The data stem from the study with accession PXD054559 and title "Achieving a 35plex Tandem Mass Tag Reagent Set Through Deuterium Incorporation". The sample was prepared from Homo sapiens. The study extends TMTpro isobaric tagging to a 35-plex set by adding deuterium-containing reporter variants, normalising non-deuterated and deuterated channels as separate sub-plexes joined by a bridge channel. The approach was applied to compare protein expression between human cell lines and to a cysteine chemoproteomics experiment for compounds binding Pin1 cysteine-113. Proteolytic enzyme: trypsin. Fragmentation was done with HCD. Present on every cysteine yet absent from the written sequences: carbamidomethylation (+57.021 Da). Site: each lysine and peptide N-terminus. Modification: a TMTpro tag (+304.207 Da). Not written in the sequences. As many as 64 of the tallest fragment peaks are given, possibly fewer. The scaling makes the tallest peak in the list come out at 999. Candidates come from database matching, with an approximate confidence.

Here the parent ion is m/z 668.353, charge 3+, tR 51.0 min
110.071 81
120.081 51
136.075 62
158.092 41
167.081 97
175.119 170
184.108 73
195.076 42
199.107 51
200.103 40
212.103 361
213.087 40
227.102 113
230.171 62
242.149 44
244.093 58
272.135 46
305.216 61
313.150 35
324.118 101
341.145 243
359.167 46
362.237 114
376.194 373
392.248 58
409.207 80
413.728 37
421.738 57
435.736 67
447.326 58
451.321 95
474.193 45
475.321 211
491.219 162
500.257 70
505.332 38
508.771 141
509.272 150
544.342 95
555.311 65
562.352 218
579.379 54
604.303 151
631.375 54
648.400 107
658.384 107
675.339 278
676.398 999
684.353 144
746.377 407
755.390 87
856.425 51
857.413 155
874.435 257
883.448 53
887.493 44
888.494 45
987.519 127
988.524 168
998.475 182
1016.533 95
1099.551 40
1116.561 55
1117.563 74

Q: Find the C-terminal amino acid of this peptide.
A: Arginine, written R.

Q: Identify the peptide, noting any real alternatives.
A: GLSNPNELQAAIDSNR
Estimated confidence: secure
Other candidates: none

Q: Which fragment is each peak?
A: 158.092 [y1-17] | 175.119 [y1] | 184.108 [internal NP-28] | 200.103 [internal QA] | 212.103 [internal NP] | 242.149 [internal LQ] | 244.093 [internal NE] | 272.135 [y2-17] | 305.216 [intact tag] | 341.145 [internal PNE] | 359.167 [y3-17] | 362.237 [b1] | 376.194 [y3] | 447.326 [a2] | 474.193 [y4-17] | 475.321 [b2] | 491.219 [y4] | 544.342 [b3-18] | 562.352 [b3] | 604.303 [y5] | 648.400 [a4] | 658.384 [b4-18] | 675.339 [y6] | 676.398 [b4] | 746.377 [y7] | 856.425 [y8-18] | 857.413 [y8-17] | 874.435 [y8] | 887.493 [b6] | 888.494 [b6 isotope] | 987.519 [y9] | 1016.533 [b7] | 1116.561 [y10] | 1117.563 [y10 isotope]